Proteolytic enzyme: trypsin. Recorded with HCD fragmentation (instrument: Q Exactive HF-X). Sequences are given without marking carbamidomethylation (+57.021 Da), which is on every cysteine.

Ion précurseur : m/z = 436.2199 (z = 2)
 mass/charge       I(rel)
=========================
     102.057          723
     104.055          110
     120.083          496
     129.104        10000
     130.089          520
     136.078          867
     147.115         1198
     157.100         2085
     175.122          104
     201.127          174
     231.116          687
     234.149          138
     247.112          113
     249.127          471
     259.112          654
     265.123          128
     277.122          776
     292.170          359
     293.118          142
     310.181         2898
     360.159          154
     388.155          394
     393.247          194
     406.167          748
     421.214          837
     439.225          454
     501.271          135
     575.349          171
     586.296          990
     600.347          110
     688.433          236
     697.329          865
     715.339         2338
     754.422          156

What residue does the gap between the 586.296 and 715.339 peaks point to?
Gap: 129.043 | Match: glutamate (E) | Residue mass: 129.043

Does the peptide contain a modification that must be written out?
Negative.

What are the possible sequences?
GVEFEYK
How sure: high, 99%
Other possibilities: none close

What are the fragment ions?
E immonium (102.057), F immonium (120.083), a(2) (129.104), y(1)-NH3 (130.089), Y immonium (136.078), y(1) (147.115), b(2) (157.100), int. EF-CO (249.127), int. EF-H2O (259.112), int. EY-CO (265.123), int. EF (277.122), y(2)-H2O (292.170), int. EY (293.118), y(2) (310.181), int. EFE-H2O (388.155), int. EFE (406.167), y(3)-H2O (421.214), y(3) (439.225), y(4) (586.296), y(5)-H2O (697.329), y(5) (715.339)

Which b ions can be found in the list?
b2.